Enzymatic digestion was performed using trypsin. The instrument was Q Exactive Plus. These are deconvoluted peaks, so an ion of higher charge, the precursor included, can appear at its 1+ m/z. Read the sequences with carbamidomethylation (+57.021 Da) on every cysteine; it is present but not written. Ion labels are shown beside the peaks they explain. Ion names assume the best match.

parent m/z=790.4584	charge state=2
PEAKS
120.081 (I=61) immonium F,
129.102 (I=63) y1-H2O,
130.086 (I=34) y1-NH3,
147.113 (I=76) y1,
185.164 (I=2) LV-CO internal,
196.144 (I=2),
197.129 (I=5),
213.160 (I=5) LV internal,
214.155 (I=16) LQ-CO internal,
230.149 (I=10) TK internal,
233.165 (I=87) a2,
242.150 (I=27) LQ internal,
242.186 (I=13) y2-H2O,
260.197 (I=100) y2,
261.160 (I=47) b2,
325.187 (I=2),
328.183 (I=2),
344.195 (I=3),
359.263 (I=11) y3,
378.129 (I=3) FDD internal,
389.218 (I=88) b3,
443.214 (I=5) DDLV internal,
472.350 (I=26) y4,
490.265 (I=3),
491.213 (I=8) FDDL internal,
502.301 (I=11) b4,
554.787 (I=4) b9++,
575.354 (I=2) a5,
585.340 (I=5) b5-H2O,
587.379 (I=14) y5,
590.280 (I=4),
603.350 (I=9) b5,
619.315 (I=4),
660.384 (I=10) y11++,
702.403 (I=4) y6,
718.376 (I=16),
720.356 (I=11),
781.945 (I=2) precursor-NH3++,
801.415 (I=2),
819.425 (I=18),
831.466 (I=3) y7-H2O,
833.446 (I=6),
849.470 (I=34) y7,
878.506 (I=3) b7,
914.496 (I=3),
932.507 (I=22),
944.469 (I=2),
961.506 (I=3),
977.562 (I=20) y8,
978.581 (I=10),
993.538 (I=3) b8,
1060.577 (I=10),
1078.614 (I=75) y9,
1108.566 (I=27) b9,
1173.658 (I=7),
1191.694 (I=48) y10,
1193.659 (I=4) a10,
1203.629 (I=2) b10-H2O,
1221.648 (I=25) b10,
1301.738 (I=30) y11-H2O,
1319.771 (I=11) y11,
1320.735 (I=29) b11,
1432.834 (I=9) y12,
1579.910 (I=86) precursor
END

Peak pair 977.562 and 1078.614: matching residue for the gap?
The gap amounts to 101.052; the matching residue is threonine (T) at residue mass 101.048.

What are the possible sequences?
1. FLQLTKFDDLVLK (0.99)